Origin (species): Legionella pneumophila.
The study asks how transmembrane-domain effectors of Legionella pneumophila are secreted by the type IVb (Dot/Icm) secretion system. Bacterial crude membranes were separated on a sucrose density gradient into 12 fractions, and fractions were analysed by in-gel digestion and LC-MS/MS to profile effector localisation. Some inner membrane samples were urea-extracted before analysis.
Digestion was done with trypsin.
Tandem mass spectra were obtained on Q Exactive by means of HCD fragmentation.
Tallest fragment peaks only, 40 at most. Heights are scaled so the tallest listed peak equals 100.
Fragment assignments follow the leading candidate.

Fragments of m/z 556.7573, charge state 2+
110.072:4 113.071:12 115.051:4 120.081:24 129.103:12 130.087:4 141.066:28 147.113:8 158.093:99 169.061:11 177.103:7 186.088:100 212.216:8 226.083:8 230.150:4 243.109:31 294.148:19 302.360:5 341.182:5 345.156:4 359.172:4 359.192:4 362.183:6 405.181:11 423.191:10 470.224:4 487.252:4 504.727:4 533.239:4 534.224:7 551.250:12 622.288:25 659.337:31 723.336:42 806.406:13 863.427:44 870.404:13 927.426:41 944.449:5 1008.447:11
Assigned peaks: 120.081 imm F | 129.103 y1-H2O | 130.087 y1-NH3 | 147.113 y1 | 158.093 a2 | 169.061 b2-NH3 | 186.088 b2 | 226.083 b3-NH3 | 230.150 y2-CH4SO | 243.109 b3 | 294.148 y2 | 359.192 y3-CH4SO | 405.181 y3-H2O | 423.191 y3 | 487.252 y4-CH4SO | 533.239 y4-H2O | 534.224 y4-NH3 | 551.250 y4 | 622.288 y5 | 659.337 y6-CH4SO | 723.336 y6 | 806.406 y7-CH4SO | 863.427 y8-CH4SO | 870.404 y7 | 927.426 y8
Proposed sequence: NAGFTAQEM[+15.9949]K
ID confidence: high
Modifications: oxidation on M9; Molecular formula: C46H73N13O17S; Calculated monoisotopic mass: 1111.4968 Da; Residues the ladder does not order: N1-A2